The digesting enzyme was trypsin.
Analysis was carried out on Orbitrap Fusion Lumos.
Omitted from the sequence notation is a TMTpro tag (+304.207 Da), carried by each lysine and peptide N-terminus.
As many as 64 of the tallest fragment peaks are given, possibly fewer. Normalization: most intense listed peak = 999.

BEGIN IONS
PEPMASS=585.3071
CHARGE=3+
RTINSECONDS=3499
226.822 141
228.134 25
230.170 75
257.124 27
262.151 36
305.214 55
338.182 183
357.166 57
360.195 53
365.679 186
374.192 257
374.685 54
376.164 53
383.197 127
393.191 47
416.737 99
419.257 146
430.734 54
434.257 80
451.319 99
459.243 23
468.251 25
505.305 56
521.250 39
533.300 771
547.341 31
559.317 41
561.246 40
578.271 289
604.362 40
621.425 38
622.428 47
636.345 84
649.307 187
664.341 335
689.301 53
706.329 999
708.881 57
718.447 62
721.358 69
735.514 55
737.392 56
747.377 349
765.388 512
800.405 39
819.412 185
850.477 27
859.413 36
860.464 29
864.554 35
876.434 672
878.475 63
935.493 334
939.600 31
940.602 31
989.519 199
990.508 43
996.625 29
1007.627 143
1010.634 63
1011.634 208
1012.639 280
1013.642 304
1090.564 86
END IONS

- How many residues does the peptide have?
  14 residues long.

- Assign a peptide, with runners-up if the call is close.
  NNMTIGIGAGQMSR (prob. 99%)

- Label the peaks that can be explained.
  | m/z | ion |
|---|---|
| 262.151 | y2 +SR |
| 393.191 | y3 +M |
| 521.250 | y4 +Q |
| 578.271 | y5 +G |
| 649.307 | y6 +A |
| 706.329 | y7 +G |
| 819.412 | y8 +I |
| 876.434 | y9 +G |
| 989.519 | y10 +I |
| 1090.564 | y11 +T |
| 419.257 | b1 +N |
| 533.300 | b2 +N |
| 664.341 | b3 +M |
| 765.388 | b4 +T |
| 878.475 | b5 +I |
| 935.493 | b6 +G |
| 376.164 | y3-NH3 |
| 561.246 | y5-NH3 |
| 689.301 | y7-NH3 |
| 859.413 | y9-NH3 |
| 747.377 | b4-H2O |
| 860.464 | b5-H2O |
| 505.305 | a2 |
| 636.345 | a3 |
| 737.392 | a4 |
| 850.477 | a5 |
| 228.134 | int. GIG |
| 257.124 | int. AGQ |
| 305.214 | cleaved tag |